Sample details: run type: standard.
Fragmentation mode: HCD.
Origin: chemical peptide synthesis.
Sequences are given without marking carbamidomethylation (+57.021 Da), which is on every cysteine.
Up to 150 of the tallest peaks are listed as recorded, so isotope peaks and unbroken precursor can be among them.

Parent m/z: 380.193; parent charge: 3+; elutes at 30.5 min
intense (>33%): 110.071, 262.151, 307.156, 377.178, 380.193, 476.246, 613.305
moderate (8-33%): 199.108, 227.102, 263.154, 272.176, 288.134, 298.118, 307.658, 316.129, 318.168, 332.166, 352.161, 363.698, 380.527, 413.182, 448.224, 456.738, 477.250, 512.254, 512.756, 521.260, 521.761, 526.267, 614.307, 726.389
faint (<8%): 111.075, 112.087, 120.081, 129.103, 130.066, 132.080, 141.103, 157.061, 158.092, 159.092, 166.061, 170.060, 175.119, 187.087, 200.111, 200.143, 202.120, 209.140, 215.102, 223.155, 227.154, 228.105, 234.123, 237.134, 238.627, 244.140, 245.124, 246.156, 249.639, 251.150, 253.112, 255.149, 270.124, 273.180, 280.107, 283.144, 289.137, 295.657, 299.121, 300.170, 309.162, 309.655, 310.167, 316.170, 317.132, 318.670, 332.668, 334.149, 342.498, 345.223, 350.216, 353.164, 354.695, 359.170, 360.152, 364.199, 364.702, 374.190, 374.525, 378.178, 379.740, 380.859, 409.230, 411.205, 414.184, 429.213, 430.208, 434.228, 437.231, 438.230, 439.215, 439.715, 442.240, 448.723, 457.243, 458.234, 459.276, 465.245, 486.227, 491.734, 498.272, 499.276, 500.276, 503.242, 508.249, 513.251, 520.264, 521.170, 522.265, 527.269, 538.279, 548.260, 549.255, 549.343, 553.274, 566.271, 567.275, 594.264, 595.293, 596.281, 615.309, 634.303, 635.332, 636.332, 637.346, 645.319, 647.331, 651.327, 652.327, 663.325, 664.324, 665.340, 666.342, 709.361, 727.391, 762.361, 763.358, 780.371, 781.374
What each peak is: 110.071 = Imm-H; 111.075 = Imm-H M+1; 112.087 = Imm-R-NH3; 158.092 = y1-NH3; 159.092 = Imm-W; 175.119 = y1; 199.108 = a2; 200.111 = a2 M+1; 209.140 = int(HV-CO); 215.102 = int(VD); 223.155 = int(IH-CO); 227.102 = b2; 228.105 = b2 M+1; 237.134 = int(HV); 238.627 = y4++; 244.140 = y2-H2O; 245.124 = y2-NH3; 251.150 = int(IH); 262.151 = y2; 263.154 = y2 M+1; 272.176 = int(WI-CO); 273.180 = int(WI-CO) M+1; 288.134 = int(EW-CO); 289.137 = int(EW-CO) M+1; 298.118 = int(EW-H2O); 299.121 = int(EW-H2O) M+1; 300.170 = int(WI); 307.156 = y5++; 307.658 = y5++ M+1; 316.129 = int(EW); 317.132 = int(EW) M+1; 332.166 = b5++; 332.668 = b5++ M+1; 350.216 = int(IHV); 352.161 = int(HVD); 353.164 = int(HVD) M+1; 354.695 = y6-H2O++; 359.170 = y3-H2O; 360.152 = y3-NH3; 363.698 = y6++; 364.199 = y6++ M+1; 364.702 = y6++ M+2; 374.190 = prec-H2O+++; 374.525 = prec-H2O+++ M+1; 377.178 = y3; 378.178 = y3 M+1; 380.193 = prec+++; 380.527 = prec+++ M+1; 380.859 = prec+++ M+2; 411.205 = int(EWI-H2O); 413.182 = b3; 414.184 = b3 M+1; 429.213 = int(EWI); 430.208 = b7-H2O++; 437.231 = int(WIH); 439.215 = b7++; 439.715 = b7++ M+1; 448.224 = y7-NH3++; 448.723 = y7-NH3++ M+1; 456.738 = y7++; 457.243 = y7++ M+1; 458.234 = y4-H2O; 465.245 = int(IHVD); 476.246 = y4; 477.250 = y4 M+1; 498.272 = a4; 499.276 = a4 M+1; 500.276 = a4 M+2; 512.254 = y8-H2O++; 512.756 = y8-H2O++ M+1; 521.260 = y8++; 521.761 = y8++ M+1; 522.265 = y8++ M+2; 526.267 = b4; 527.269 = b4 M+1; 566.271 = int(EWIH); 567.275 = int(EWIH) M+1; 595.293 = y5-H2O; 596.281 = y5-NH3; 613.305 = y5; 614.307 = y5 M+1; 615.309 = y5 M+2; 635.332 = a5; 636.332 = a5 M+1; 645.319 = b5-H2O; 663.325 = b5; 664.324 = b5 M+1; 709.361 = y6-NH3; 726.389 = y6; 727.391 = y6 M+1
ID: PEWIHVDSR - 99%
Modified residues: none | Elemental formula: C51H75N15O15 | Monoisotopic mass: 1137.5567 Da | Observed mass: 1137.557 Da | Order not shown by the fragments: none